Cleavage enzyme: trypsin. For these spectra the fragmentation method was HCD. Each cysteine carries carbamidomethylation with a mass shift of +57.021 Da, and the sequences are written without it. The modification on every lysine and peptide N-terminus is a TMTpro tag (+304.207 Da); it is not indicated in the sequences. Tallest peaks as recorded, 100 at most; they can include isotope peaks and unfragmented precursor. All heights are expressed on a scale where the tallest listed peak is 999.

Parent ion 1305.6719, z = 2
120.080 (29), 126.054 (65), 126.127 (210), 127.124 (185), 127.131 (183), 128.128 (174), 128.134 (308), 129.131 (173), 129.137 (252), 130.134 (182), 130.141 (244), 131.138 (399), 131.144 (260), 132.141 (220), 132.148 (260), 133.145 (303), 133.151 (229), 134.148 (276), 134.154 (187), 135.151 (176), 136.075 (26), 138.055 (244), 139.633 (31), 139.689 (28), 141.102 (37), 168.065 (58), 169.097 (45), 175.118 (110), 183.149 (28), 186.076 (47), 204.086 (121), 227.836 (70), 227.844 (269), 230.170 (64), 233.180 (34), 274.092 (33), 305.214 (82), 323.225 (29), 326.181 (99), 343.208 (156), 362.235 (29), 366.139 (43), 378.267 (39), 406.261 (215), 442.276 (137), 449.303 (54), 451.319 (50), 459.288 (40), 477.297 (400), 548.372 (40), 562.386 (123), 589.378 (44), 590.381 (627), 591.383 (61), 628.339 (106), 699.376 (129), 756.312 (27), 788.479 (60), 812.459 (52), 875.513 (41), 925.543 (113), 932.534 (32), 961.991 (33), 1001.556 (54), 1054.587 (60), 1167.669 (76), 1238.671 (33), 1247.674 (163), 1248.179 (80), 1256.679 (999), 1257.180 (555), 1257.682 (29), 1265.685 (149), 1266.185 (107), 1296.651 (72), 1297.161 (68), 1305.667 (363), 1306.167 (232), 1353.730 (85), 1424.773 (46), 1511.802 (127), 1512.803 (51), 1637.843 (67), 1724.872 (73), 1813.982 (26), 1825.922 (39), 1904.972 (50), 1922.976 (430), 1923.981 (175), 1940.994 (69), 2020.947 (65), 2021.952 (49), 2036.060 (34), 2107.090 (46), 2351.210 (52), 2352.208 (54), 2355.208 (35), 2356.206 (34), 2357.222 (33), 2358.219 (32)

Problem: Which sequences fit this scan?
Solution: {"TALPTSGS(+79.97)SAGELELLAGEVPAR": "firm, 98%"}

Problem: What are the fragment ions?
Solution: 175.118 y1, 343.208 y3, 442.276 y4, 628.339 y6, 699.376 y7, 812.459 y8, 925.543 y9, 1054.587 y10, 1167.669 y11, 1353.730 y13, 1424.773 y14, 1511.802 y15, 2020.947 y20, 406.261 b1, 477.297 b2, 590.381 b3, 788.479 b5, 875.513 b6, 932.534 b7, 326.181 y3-NH3, 1637.843 y17-H3PO4, 1724.872 y18-H3PO4, 1825.922 y19-H3PO4, 1922.976 y20-H3PO4, 961.991 y20-H3PO4^2+, 2036.060 y21-H3PO4, 2107.090 y22-H3PO4, 459.288 b2-H2O, 1001.556 b8-H3PO4, 1813.982 b16-H3PO4, 378.267 a1, 449.303 a2, 562.386 a3, 1256.679 parent-H3PO4^2+, 1296.651 parent-H2O^2+, 1305.667 parent^2+, 141.102 internal PA-CO, 169.097 internal PA, 305.214 intact tag, 126.127 reporter ion, 127.124 reporter ion, 127.131 reporter ion, 128.128 reporter ion, 128.134 reporter ion, 129.131 reporter ion, 129.137 reporter ion, 130.134 reporter ion, 130.141 reporter ion, 131.138 reporter ion, 131.144 reporter ion, 132.141 reporter ion, 132.148 reporter ion, 133.145 reporter ion, 133.151 reporter ion, 134.148 reporter ion, 134.154 reporter ion, 135.151 reporter ion, 591.383 b3 13C, 1257.180 parent-H3PO4^2+ 13C, 1257.682 parent-H3PO4^2+ 13C2, 1297.161 parent-H2O^2+ 13C, 1306.167 parent^2+ 13C, 1512.803 y15 13C, 1923.981 y20-H3PO4 13C, 2021.952 y20 13C

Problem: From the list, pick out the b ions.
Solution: b1, b2, b3, b5, b6 and b7.

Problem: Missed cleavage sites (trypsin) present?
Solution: No site was missed.

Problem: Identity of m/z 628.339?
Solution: The ion y6 gives the peak at m/z 628.339; it corresponds to the last 6 residues (GEVPAR), charge 1+.

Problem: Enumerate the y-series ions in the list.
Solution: y1, y3, y4, y6, y7, y8, y9, y10, y11, y13, y14, y15 and y20.